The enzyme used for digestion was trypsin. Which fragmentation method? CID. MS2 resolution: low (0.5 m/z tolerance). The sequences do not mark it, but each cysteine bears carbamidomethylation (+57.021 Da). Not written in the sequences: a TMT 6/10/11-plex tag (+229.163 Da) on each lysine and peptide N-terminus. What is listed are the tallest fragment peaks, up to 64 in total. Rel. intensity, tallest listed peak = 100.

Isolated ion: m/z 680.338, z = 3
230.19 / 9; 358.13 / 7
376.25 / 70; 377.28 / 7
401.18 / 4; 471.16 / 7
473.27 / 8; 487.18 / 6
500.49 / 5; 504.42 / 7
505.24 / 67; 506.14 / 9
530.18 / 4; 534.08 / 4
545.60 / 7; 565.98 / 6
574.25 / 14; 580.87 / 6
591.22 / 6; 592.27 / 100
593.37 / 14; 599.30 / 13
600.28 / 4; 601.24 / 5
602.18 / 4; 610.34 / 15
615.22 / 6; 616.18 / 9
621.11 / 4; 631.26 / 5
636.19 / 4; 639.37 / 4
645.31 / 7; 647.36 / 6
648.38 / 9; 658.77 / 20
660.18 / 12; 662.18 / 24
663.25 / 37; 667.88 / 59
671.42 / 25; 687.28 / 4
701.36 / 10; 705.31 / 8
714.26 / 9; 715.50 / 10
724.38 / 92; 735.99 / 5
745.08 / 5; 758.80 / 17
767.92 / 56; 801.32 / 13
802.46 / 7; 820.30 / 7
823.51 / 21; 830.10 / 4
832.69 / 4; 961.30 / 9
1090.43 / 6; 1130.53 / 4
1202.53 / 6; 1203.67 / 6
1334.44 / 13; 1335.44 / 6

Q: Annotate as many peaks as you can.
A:
376.25 y(1)
505.24 y(2)
592.27 y(3)
705.31 y(4)
820.30 y(5)
663.25 y(9)^2
358.13 b(1)
471.16 b(2)
599.30 b(3)
714.26 b(4)
801.32 b(5)
961.30 b(6)
1090.43 b(7)
545.60 b(7)^2
610.34 b(8)^2
1334.44 b(9)
667.88 b(9)^2
724.38 b(10)^2
767.92 b(11)^2
487.18 y(2)-H2O
574.25 y(3)-H2O
687.28 y(4)-H2O
601.24 b(8)-H2O^2
658.77 b(9)-H2O^2
715.50 b(10)-H2O^2
758.80 b(11)-H2O^2
823.51 b(12)-H2O^2
377.28 y(1) isotope
506.14 y(2) isotope
593.37 y(3) isotope
600.28 b(3) isotope
1335.44 b(9) isotope

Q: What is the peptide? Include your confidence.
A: {"QLQDSCEEDLSEK": "99%"}

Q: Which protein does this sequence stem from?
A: Coiled-coil domain-containing protein 85C (CCDC85C, A6NKD9), residues 368 to 380.

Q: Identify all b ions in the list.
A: b1, b2, b3, b4, b5, b6, b7, b8, b9, b10 and b11.

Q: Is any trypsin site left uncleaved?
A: The peptide contains none.

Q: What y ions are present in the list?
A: y1, y2, y3, y4, y5 and y9.